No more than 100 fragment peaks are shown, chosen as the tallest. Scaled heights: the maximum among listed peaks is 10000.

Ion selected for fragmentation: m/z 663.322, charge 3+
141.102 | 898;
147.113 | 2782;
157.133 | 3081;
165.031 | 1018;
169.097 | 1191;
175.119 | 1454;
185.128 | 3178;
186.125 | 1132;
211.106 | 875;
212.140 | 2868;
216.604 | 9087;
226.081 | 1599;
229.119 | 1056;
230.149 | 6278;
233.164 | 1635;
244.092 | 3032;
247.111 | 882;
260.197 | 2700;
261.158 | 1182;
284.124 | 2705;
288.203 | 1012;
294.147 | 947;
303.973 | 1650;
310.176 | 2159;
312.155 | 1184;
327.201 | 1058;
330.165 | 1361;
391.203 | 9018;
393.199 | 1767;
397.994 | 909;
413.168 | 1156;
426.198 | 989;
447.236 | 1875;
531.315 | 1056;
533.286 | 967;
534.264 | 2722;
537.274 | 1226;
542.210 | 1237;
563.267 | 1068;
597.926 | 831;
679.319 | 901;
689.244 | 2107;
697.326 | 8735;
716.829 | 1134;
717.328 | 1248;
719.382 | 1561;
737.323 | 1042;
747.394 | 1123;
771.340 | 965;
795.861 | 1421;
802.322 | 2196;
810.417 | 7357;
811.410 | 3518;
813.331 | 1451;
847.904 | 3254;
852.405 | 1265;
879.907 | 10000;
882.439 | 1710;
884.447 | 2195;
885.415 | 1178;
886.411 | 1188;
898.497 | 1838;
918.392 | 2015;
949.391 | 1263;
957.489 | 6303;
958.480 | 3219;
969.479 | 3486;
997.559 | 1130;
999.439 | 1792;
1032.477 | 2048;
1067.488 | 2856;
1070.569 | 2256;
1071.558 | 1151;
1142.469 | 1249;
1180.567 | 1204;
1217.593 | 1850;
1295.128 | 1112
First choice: TKPADEEM(ox)LFIYSHYK
Match probability: 99%
Modified residues: oxidation on M8
Formula: C91H134N20O28S
Calculated mass: 1986.9397 Da
Explained intensity: 42%
Bond coverage: 12 of 15
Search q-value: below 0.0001
Protein: Acyl-CoA-binding protein (DBI, P07107)
Protein positions: 18-33
Stretches of unproven order: T1-K2, D5-E7
Assignments: 147.113 y1+, 310.176 y2+, 447.236 y3+, 534.264 y4+, 697.326 y5+, 810.417 y6+, 957.489 y7+, 1070.569 y8+, 1217.593 y9+, 795.861 y12++, 879.907 y14++, 230.149 b2+, 327.201 b3+, 771.340 b7+, 918.392 b8+, 679.319 y5-H2O+, 847.904 y14-CH4SO++, 212.140 b2-H2O+, 284.124 int. PAD, 413.168 int. PADE, 542.210 int. PADEE, 689.244 int. PADEEM(ox)

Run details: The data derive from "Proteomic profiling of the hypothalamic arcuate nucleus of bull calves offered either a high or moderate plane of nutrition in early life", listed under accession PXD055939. The sample was obtained from Bos taurus. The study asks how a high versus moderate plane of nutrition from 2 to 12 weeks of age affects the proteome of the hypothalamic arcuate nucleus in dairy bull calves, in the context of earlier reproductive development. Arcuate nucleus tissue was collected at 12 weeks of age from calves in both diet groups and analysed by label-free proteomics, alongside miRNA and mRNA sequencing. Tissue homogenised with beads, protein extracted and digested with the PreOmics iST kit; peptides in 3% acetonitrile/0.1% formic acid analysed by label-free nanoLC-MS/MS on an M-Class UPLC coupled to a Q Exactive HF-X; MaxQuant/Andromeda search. Conditions of this sample: material: hypothalamic arcuate nucleus. Digestion of the proteins employed trypsin. Tandem mass spectra were obtained by HCD.